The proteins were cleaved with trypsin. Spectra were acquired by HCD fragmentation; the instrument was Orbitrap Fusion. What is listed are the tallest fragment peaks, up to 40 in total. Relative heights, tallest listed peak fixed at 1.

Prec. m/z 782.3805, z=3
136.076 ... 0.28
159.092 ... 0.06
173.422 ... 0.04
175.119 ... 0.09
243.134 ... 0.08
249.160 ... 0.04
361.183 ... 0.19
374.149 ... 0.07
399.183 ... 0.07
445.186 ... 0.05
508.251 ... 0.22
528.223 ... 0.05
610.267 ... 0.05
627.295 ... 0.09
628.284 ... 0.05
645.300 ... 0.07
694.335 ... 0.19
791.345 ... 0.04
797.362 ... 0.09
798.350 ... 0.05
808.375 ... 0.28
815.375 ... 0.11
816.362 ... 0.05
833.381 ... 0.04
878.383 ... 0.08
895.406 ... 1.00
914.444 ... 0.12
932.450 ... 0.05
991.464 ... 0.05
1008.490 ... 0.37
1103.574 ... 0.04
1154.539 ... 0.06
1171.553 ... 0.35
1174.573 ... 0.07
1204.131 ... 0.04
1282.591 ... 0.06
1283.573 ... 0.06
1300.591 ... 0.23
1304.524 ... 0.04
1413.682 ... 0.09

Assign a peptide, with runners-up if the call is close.
MNQATVTSVLEYLSNWFGER (confidence 0.99)

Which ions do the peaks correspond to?
immonium Y (136.076), immonium W (159.092), y1 (175.119), int LE (243.134), y3 (361.183), b3 (374.149), b4 (445.186), y4 (508.251), b5-H2O (528.223), b6-H2O (627.295), b6 (645.300), y5 (694.335), y6-NH3 (791.345), y6 (808.375), b8-H2O (815.375), b8-NH3 (816.362), b8 (833.381), y7-NH3 (878.383), y7 (895.406), b9-H2O (914.444), b9 (932.450), y8-NH3 (991.464), y8 (1008.490), y9 (1171.553), b11 (1174.573), y10-H2O (1282.591), y10-NH3 (1283.573), y10 (1300.591), y11 (1413.682)

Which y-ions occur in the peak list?
y1, y3, y4, y5, y6, y7, y8, y9, y10 and y11.

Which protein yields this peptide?
Gem-associated protein 2 (GEMIN2, O14893), residues 186 to 205.